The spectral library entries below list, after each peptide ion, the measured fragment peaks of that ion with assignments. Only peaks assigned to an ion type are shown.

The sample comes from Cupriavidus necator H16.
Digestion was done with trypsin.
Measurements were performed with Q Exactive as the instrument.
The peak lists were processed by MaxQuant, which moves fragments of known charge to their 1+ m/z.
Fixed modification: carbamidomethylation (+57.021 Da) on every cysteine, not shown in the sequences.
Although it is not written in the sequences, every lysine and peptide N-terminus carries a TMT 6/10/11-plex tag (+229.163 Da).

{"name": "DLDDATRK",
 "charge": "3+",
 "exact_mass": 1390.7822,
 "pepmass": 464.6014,
 "peaks": [[1391.793, 1000, "prec"], [230.171, 711, "whole tag"], [704.464, 626, "y4"], [688.336, 435, "b4"], [819.491, 309, "y5"], [376.277, 300, "y1"], [573.309, 283, "b3"], [1047.602, 150, "y7"], [345.198, 138, "b1"], [515.352, 129, "y2-NH3"], [616.400, 115, "y3-NH3"], [458.283, 68, "b2"], [759.373, 67, "b5"]]}
ID confidence: very high

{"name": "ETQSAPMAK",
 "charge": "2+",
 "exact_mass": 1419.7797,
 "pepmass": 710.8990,
 "peaks": [[230.171, 1000, "whole tag"], [675.407, 403, "y4"], [331.219, 270, "a1"], [376.277, 249, "y1"], [746.388, 202, "b5"], [359.214, 190, "b1"], [675.352, 176, "b4"], [588.321, 116, "b3"], [460.259, 100, "b2"], [447.314, 94, "y2"], [746.445, 91, "y5"], [647.358, 82, "a4"], [718.395, 71, "a5"]]}
ID confidence: very high

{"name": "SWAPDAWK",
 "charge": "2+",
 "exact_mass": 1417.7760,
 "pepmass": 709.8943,
 "peaks": [[230.172, 1000, "whole tag"], [1418.787, 732, "prec"], [376.278, 377, "y1"], [845.475, 335, "y5"], [633.395, 252, "y3"], [317.204, 245, "b1"], [503.284, 233, "b2"], [574.316, 200, "b3"], [786.400, 192, "b5"], [562.357, 106, "y2"], [475.290, 95, "a2"], [289.209, 85, "a1"], [159.093, 80, "immonium W"], [546.325, 78, "a3"], [916.516, 70, "y6"]]}
ID confidence: very high

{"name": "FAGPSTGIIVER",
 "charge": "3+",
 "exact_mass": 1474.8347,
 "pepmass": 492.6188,
 "peaks": [[505.299, 1000, "b3"], [516.316, 538, "y4"], [175.120, 351, "y1"], [403.232, 300, "y3"], [448.277, 261, "b2"], [686.421, 253, "y6"], [847.452, 193, "b7"], [377.240, 186, "b1"], [671.373, 184, "b5-H2O"], [230.171, 136, "whole tag"], [629.399, 117, "y5"], [689.384, 101, "b5"], [304.163, 91, "y2"], [287.136, 84, "y2-NH3"], [661.389, 79, "a5"], [787.469, 75, "y7"], [185.166, 69, "int(IV-CO)"], [349.245, 69, "a1"], [829.441, 68, "b7-H2O"], [874.501, 60, "y8"], [420.282, 50, "a2"], [386.205, 50, "y3-NH3"], [158.093, 45, "y1-NH3"], [229.119, 44, "int(VE)"], [790.431, 44, "b6"], [284.198, 44, "int(GII)"], [213.161, 39, "int(IV)"], [602.353, 36, "b4"], [477.304, 33, "a3"], [762.435, 30, "a6"], [201.124, 29, "int(VE-CO)"]]}
ID confidence: very high